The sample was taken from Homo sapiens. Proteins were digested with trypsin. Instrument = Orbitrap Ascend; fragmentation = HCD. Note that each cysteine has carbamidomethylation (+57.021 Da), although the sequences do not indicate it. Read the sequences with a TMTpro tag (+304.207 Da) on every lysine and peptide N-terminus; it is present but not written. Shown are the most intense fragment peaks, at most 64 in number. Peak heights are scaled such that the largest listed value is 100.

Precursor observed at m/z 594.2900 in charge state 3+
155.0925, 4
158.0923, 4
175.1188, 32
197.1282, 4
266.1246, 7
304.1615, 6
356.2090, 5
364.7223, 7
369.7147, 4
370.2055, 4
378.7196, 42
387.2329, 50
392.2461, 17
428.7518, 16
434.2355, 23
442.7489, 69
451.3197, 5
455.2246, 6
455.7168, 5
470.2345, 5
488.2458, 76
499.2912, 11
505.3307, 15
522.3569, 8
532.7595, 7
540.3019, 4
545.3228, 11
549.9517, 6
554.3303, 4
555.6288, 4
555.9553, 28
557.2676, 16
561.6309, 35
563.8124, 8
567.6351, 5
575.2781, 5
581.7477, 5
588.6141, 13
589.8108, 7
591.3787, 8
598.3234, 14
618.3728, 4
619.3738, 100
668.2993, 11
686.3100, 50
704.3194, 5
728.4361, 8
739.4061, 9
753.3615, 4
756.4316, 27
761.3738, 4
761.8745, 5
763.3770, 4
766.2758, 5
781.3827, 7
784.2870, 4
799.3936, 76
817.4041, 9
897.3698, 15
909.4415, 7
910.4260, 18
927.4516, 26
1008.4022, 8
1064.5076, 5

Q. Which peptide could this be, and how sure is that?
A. SINHQIES[Phospho]PSER
Probability correct: 99%

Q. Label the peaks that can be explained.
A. 158.0923 y1-NH3; 175.1188 y1; 266.1246 int HQ; 304.1615 y2; 369.7147 b4-H2O 2+; 370.2055 b4-NH3 2+; 378.7196 b4 2+; 392.2461 b1; 434.2355 b5-NH3 2+; 442.7489 b5 2+; 470.2345 y4-H2O; 488.2458 y4; 499.2912 b6 2+; 505.3307 b2; 532.7595 y9-H3PO4 2+; 557.2676 y5-H3PO4; 561.6309 prec-H3PO4 3+; 563.8124 b7 2+; 581.7477 y9 2+; 588.6141 prec-NH3 3+; 591.3787 a3; 598.3234 b8-H3PO4 2+; 619.3738 b3; 686.3100 y6-H3PO4; 728.4361 a4; 739.4061 b4-NH3; 756.4316 b4; 766.2758 y6-H2O; 784.2870 y6; 799.3936 y7-H3PO4; 897.3698 y7; 927.4516 y8-H3PO4; 1008.4022 y8-NH3; 1064.5076 y9-H3PO4

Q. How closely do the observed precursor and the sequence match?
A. The error is +0.2 ppm, given a calculated m/z of 594.2899.

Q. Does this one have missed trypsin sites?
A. Missed sites: 0.